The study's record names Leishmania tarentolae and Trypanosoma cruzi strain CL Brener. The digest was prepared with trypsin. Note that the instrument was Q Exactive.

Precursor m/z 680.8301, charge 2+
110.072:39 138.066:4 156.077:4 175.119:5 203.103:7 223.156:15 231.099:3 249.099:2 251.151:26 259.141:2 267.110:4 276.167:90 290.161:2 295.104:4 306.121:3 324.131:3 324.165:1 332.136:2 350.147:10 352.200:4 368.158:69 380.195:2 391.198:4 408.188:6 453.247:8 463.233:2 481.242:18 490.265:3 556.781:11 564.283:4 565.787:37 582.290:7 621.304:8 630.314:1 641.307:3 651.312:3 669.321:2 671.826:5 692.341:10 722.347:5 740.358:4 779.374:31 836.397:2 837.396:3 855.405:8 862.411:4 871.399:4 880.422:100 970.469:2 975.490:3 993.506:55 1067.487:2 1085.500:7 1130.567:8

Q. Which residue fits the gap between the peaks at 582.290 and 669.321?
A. The gap equals 87.031 and corresponds to serine (S), which has a residue mass of 87.032.

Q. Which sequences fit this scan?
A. TEHLTSAMVDTR [firm, 99%]

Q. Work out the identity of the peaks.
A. 175.12 -> y1, 276.17 -> y2, 391.20 -> y3, 490.27 -> y4, 621.30 -> y5, 692.34 -> y6, 779.37 -> y7, 880.42 -> y8, 993.51 -> y9, 1130.57 -> y10, 565.79 -> y10²⁺, 630.31 -> y11²⁺, 231.10 -> b2, 368.16 -> b3, 481.24 -> b4, 582.29 -> b5, 669.32 -> b6, 740.36 -> b7, 871.40 -> b8, 970.47 -> b9, 1085.50 -> b10, 259.14 -> y2-NH3, 862.41 -> y8-H2O, 975.49 -> y9-H2O, 556.78 -> y10-H2O²⁺, 350.15 -> b3-H2O, 463.23 -> b4-H2O, 564.28 -> b5-H2O, 651.31 -> b6-H2O, 722.35 -> b7-H2O, 1067.49 -> b10-H2O, 203.10 -> a2, 453.25 -> a4, 671.83 -> precursor-H2O²⁺, 223.16 -> int. HL-CO, 249.10 -> int. EH-H2O, 251.15 -> int. HL, 267.11 -> int. EH, 352.20 -> int. HLT, 380.20 -> int. EHL, 110.07 -> imm(H)